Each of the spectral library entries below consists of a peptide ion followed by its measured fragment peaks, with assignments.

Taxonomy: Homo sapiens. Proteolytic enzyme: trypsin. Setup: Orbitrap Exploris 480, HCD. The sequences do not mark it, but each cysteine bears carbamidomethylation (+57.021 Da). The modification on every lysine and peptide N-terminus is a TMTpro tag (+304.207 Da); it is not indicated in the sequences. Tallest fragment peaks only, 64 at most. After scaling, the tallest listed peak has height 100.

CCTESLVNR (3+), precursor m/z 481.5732
pk 110.071 12
pk 112.087 7 immonium R-NH3
pk 116.016 68
pk 116.071 5
pk 125.071 19
pk 139.050 6
pk 153.066 31
pk 153.111 10
pk 157.072 7
pk 158.092 12 y1-NH3
pk 161.624 10
pk 171.076 15
pk 173.128 25 int SL-CO
pk 175.119 51 y1
pk 185.165 5
pk 199.071 5
pk 201.123 19 int SL
pk 213.087 5 int TE-H2O
pk 214.118 7 int VN
pk 219.129 17
pk 222.132 29
pk 230.170 10
pk 231.097 6 int TE
pk 233.126 11
pk 238.082 5
pk 241.639 6
pk 248.194 10
pk 254.113 6
pk 255.109 11
pk 263.651 5
pk 272.135 37 y2-NH3
pk 289.162 25 y2
pk 305.214 31 cleaved tag
pk 309.155 11
pk 312.155 6
pk 318.161 13
pk 322.241 45
pk 354.177 7
pk 359.679 8
pk 371.204 12 y3-NH3
pk 373.677 7
pk 374.236 18
pk 388.230 58 y3
pk 391.262 6
pk 434.257 5
pk 437.250 28 a1
pk 443.257 15
pk 451.320 6
pk 464.242 5
pk 465.245 100 b1
pk 501.314 30 y4
pk 534.266 37
pk 571.317 5 y5-NH3
pk 588.346 98 y5
pk 597.280 15 a2
pk 625.276 22 b2
pk 698.328 5 a3
pk 699.378 19 y6-H2O
pk 708.313 13 b3-H2O
pk 717.389 36 y6
pk 726.323 10 b3
pk 818.436 8 y7
pk 855.367 5 b4
pk 924.388 5 b5-H2O
Confidence: 0.99

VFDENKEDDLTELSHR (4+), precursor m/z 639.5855
pk 110.071 24 immonium H
pk 120.081 9 immonium F
pk 136.076 5
pk 155.081 2
pk 159.091 2
pk 172.108 2
pk 175.119 11 y1
pk 188.123 2
pk 200.103 3
pk 206.129 2
pk 230.170 8
pk 245.077 2
pk 250.139 29
pk 263.103 2
pk 276.194 3
pk 276.216 3
pk 278.170 6
pk 281.178 5
pk 281.210 7
pk 296.160 3
pk 305.214 18 cleaved tag
pk 313.187 2
pk 321.209 100
pk 343.193 12
pk 371.224 5
pk 376.288 4 a1
pk 381.245 2
pk 388.288 10
pk 397.204 14
pk 404.282 14 b1
pk 442.297 3
pk 443.296 5
pk 444.311 2
pk 445.310 4
pk 446.304 10
pk 448.321 9
pk 451.319 12
pk 471.296 2
pk 472.294 4
pk 474.300 7
pk 512.294 7 y4
pk 546.341 5
pk 551.351 6 b2
pk 562.349 3
pk 579.378 6
pk 584.300 4
pk 595.295 2
pk 599.332 5
pk 630.377 2
pk 641.336 8 y5
pk 666.378 11 b3
pk 671.386 3 b6 2+
pk 692.463 4
pk 739.270 2
pk 742.383 12 y6
pk 756.456 2
pk 795.420 6 b4
pk 824.360 4
pk 827.443 4
pk 850.934 5 b9 2+
pk 852.354 7
pk 855.467 2 y7
pk 926.510 2
pk 1085.524 2 y9
Confidence: 0.99